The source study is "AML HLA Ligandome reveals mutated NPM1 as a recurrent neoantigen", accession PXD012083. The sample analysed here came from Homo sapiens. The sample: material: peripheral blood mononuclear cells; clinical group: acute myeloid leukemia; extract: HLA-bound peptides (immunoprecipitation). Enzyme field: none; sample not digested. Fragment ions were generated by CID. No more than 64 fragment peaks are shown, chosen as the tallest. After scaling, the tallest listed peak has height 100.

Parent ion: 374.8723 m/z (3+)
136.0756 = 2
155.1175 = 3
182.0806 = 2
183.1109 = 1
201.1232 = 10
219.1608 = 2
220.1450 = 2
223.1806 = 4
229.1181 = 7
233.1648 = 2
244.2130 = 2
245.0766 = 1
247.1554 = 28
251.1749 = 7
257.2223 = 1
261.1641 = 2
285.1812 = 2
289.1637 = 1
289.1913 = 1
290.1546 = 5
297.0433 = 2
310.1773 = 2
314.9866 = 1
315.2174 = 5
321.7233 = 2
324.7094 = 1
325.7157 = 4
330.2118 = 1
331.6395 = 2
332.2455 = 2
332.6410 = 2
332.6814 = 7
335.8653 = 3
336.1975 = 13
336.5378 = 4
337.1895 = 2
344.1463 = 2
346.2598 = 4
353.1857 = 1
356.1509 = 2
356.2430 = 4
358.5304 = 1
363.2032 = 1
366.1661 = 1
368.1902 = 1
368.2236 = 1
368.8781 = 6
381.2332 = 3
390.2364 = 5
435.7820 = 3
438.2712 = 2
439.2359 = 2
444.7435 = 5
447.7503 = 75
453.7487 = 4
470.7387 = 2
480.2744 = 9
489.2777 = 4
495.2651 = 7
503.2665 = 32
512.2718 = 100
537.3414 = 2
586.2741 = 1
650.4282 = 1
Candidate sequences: {"VEDELVKKY": "99%"}
Modifications: none
Chemical formula: C51H83N11O17
Calculated mass: 1121.5968 Da
Share of listed intensity explained: 60%
Bond coverage: 8 of 8
Annotated peaks:
* 182.0806 = y(1)
* 310.1773 = y(2)
* 438.2712 = y(3)
* 537.3414 = y(4)
* 650.4282 = y(5)
* 325.7157 = y(5)^2
* 390.2364 = y(6)^2
* 447.7503 = y(7)^2
* 512.2718 = y(8)^2
* 229.1181 = b(2)
* 344.1463 = b(3)
* 586.2741 = b(5)
* 381.2332 = y(6)-H2O^2
* 439.2359 = y(7)-NH3^2
* 503.2665 = y(8)-H2O^2
* 201.1232 = a(2)
* 245.0766 = int(ED)
* 136.0756 = immonium Y